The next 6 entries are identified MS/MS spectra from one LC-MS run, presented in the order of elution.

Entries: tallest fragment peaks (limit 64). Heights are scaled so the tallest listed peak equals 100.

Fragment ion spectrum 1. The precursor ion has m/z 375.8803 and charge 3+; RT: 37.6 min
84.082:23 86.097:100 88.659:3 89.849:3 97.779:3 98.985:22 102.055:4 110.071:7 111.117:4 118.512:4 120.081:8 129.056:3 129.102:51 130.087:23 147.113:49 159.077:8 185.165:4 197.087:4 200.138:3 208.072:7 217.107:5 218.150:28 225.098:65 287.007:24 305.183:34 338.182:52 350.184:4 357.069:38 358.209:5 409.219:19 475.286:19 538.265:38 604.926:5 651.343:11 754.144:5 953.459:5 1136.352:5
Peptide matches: {"SHLAELVASAK": "99%"}
Mass error: +0.1 ppm
Bond coverage: 8 of 10
Neutral mass: 1124.619 Da
Stretches of unproven order: S1-H2, V7-A8
Peaks accounted for:
ion	m/z
immonium K-NH3	84.082
immonium L/I	86.097
immonium E	102.055
immonium H	110.071
y1-H2O	129.102
y1-NH3	130.087
y1	147.113
int AS	159.077
y2-H2O	200.138
y2	218.150
b2	225.098
y3	305.183
b3	338.182
y4-H2O	358.209
b4	409.219
y5	475.286
b5	538.265
b6	651.343

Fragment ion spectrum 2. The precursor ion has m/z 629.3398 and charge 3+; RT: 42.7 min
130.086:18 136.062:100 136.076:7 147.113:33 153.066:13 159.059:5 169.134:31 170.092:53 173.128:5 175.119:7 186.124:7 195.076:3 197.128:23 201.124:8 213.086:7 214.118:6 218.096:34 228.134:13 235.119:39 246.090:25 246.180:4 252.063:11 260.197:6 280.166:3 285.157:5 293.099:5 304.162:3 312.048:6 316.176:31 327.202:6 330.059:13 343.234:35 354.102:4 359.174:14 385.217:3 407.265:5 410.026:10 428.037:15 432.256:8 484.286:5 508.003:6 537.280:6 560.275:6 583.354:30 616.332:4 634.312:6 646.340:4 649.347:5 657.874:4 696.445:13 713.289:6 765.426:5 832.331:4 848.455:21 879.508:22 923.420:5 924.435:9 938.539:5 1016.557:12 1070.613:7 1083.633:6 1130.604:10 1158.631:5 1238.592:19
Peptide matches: {"NMINVALNHGTLQHPVK": "99%"}
Mass error: -0.9 ppm
Bond coverage: 9 of 16
Neutral mass: 1884.998 Da
Stretches of unproven order: N1-M2, N4-V5, A6-L7, G10-H14
Peaks accounted for:
ion	m/z
y1-NH3	130.086
y1	147.113
a2	218.096
b2	246.090
y2	246.180
int NVA	285.157
int INV	327.202
y3	343.234
b3	359.174
y12-NH3^2+	649.347
y12^2+	657.874
y8	879.508
y9	1016.557
y10	1130.604

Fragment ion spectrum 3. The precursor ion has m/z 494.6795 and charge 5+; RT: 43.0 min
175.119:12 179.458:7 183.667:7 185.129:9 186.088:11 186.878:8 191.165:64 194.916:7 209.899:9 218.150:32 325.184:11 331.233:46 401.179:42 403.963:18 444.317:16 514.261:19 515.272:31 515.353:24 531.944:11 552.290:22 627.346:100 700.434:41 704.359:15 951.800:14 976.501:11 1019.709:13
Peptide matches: {"REDLLHGGAHKTNQVLGQALLAK": "90%"}
Mass error: -0.0 ppm
Bond coverage: 8 of 22
Neutral mass: 2468.361 Da
Stretches of unproven order: R1-D3, H6-L16, G17-Q18, A22-K23
Peaks accounted for:
ion	m/z
int AL	185.129
int GQ	186.088
y2	218.150
y3	331.233
b3	401.179
y4	444.317
b4	514.261
y5	515.353
b5	627.346
y7	700.434

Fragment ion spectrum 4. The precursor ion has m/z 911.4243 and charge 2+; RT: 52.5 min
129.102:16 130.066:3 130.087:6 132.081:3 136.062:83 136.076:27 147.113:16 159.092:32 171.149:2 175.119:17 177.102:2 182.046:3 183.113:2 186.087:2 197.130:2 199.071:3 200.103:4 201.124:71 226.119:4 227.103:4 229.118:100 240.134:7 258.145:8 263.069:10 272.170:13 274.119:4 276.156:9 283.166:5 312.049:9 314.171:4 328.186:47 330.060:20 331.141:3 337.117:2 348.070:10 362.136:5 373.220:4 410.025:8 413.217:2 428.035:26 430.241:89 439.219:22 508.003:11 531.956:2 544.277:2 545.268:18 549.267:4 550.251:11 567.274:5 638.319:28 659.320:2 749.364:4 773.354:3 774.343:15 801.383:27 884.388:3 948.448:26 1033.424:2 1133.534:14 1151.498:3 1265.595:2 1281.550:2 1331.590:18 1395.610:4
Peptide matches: {"DLVVDM(+15.99)GQFYAQYEK": "99%"}
Mass error: +2.7 ppm
Bond coverage: 11 of 14
Neutral mass: 1820.834 Da
Stretches of unproven order: D1-L2, D5-M6, G7-Q8
Peaks accounted for:
ion	m/z
y1-H2O	129.102
y1-NH3	130.087
immonium Y	136.076
y1	147.113
int GQ	186.087
int AQ	200.103
a2	201.124
b2	229.118
y2-H2O	258.145
int DM(+15.99)	263.069
y2	276.156
int VVD	314.171
b3	328.186
int VDM(+15.99)	362.136
y3	439.219
y4-H2O	549.267
y4-NH3	550.251
y4	567.274
y5	638.319
y6	801.383
y7	948.448
y9	1133.534
y11-CH4SO	1331.590
y11	1395.610

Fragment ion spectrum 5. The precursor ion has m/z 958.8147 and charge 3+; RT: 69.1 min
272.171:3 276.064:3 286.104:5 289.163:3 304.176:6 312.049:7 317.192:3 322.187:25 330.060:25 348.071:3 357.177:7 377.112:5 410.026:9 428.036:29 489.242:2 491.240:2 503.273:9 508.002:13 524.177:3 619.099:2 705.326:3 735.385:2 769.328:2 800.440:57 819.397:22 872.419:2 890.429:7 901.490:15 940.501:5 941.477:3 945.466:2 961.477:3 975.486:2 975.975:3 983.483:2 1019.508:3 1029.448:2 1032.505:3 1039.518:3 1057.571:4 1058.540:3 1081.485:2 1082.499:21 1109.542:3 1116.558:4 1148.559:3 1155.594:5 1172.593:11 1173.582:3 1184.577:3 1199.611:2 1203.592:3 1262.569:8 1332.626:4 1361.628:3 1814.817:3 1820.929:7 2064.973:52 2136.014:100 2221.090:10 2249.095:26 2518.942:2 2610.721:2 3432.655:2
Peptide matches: {"IDQLSSDVQTLNAKVDQLSNDVNAMR": "90%"}
Mass error: +1.2 ppm
Bond coverage: 7 of 25
Neutral mass: 2873.422 Da
Stretches of unproven order: I1-Q3, L4-D7, V8-K14, D16-Q17, L18-N20, D21-V22, N23-R26
Peaks accounted for:
ion	m/z
b3	357.177
y4	491.240
y6	705.326
y9	1019.508
y19^2+	1058.540
y11	1262.569
y12	1361.628
Looks chimeric with: AIHPQYLAQQISHFADEDAIFTC(+57.02)DVGTPTVWAAR, 4+, precursor 957.97. Ions: y3 317.192, b3 322.187, y4 503.273, y7 800.440, y8 901.490, y10 1057.571, y11 1172.593, y12 1332.626, b18 2064.973, b19 2136.014, b20 2249.095

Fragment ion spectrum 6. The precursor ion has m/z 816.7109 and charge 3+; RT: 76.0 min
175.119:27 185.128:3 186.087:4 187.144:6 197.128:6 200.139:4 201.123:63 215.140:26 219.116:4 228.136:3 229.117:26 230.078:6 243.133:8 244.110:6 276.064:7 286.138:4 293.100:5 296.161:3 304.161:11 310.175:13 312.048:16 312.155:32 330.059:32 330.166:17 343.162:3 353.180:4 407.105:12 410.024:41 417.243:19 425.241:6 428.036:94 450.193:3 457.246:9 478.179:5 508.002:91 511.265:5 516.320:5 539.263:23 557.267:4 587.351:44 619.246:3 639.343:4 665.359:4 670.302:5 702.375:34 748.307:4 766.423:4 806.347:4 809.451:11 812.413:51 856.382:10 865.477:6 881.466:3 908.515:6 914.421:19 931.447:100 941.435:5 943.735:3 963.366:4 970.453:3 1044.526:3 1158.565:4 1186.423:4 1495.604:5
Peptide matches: {"ELAGWMC(+57.02)DVLDNINDDAVIER": "99%"}
Mass error: +0.5 ppm
Bond coverage: 12 of 20
Neutral mass: 2447.111 Da
Stretches of unproven order: E1-L2, A3-W5, M6-D8, V9-D11, N14-D15
Peaks accounted for:
ion	m/z
y1	175.119
a2	215.140
b2	243.133
int DAV	286.138
b3-H2O	296.161
y2	304.161
int LDN	343.162
b4-H2O	353.180
int MC(+57.02)D	407.105
y3	417.243
y4	516.320
b5-H2O	539.263
b5	557.267
y5	587.351
b6-H2O	670.302
y6	702.375
y8-NH3	914.421
y8	931.447
b8	963.366
y9	1044.526
y10	1158.565

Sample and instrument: The peptides come from proteins digested with trypsin.